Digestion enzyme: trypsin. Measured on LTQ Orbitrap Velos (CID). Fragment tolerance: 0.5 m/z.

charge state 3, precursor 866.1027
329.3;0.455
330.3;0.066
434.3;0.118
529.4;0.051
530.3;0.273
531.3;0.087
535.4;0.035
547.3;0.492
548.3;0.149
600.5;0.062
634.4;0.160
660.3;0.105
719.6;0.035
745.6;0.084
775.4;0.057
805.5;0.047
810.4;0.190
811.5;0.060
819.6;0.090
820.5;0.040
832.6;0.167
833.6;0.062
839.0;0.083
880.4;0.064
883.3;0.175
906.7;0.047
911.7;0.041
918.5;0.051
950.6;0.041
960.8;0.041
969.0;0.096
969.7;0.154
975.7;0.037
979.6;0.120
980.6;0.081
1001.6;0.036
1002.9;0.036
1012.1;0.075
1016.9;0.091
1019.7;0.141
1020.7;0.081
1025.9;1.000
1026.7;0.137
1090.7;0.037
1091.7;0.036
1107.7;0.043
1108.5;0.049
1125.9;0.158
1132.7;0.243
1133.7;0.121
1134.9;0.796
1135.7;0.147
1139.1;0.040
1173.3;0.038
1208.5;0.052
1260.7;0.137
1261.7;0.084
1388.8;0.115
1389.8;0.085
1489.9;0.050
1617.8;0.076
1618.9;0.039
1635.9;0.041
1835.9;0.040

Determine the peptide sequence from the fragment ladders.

The precursor at m/z 866.1027 with charge 3+ has a neutral mass of 2595.286 Da.

y-ion ladder, read starting at the C-terminus, from H2O plus a proton (19.018):
y ion 329.3: +310.3 = a mass that would fit F + Y, or M(+15.99) + Y
y ion 547.3: +218.0 = a mass that would fit A + F, or A + M(+15.99), or M + S
y ion 775.4: +228.1 = a mass that would fit D + L/I, or E + V, or M + P, or N + N
y ion 832.6: +57.2 = G
y ion 979.6: +147.0 = perhaps F, or M(+15.99)
y ion 1107.7: +128.1 = Q
y ion 1208.5: +100.8 = T
Subtract the last y ion from the whole peptide (MH+): 1387.8 = a gap, not read here

b-ion ladder, read starting at the N-terminus, from a single proton (1.007):
b1 434.3: +433.3 = E with the terminal +304.21
b2 535.4: +101.1 = T
b3 634.4: +99.0 = V
b5 819.6: +185.2 = a mass that would fit A + N, or G + Q
b6 906.7: +87.1 = S
b7 1019.7: +113.0 = L/I
b8 1132.7: +113.0 = L/I
b9 1260.7: +128.0 = Q
b10 1388.8: +128.1 = Q
b11 1489.9: +101.1 = T
b12 1617.8: +127.9 = Q

From these steps alone: [+304.2054]-ETV[185.2 Da]SLLQQTQ[147.0 Da]G[228.1 Da][218.0 Da][310.3 Da]. L stands for leucine or isoleucine, which have the same mass.

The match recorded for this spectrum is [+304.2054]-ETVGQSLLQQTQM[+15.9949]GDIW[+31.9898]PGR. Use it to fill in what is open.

GQ accounts for the 185.2 gap (calc. 185.080).
M[+15.9949] accounts for the 147.0 gap (calc. 147.035).
DI accounts for the 228.1 gap (calc. 228.111).
W[+31.9898] accounts for the 218.0 gap (calc. 218.069).
PGR accounts for the 310.3 gap (calc. 310.175).
Calculated mass 2595.291 Da; observed 2595.286 Da.

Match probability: 90%
Ion assignments:
- y3, 329.3
- y4, 547.3
- y6, 775.4
- y7, 832.6
- y8, 979.6
- y9, 1107.7
- y10, 1208.5
- b1, 434.3
- b2, 535.4
- b3, 634.4
- b5, 819.6
- b6, 906.7
- b7, 1019.7
- b8, 1132.7
- b9, 1260.7
- b10, 1388.8
- b11, 1489.9
- b11++, 745.6
- b12, 1617.8
- b13++, 883.3
- b14++, 911.7
- b15++, 969.0
- b16++, 1025.9
- b17++, 1134.9
- y4-H2O, 529.4
- y4-NH3, 530.3
- y15-H2O++, 880.4
- b7-H2O, 1001.6
- y5 or y11-NH3++, 660.3
- y4-NH3 isotope, 531.3
- y4 isotope, 548.3
- b5 isotope, 820.5
- y7 isotope, 833.6
- y8 isotope, 980.6
- b7 isotope, 1020.7
- b8 isotope, 1133.7
- b9 isotope, 1261.7
- b10 isotope, 1389.8
- b12 isotope, 1618.9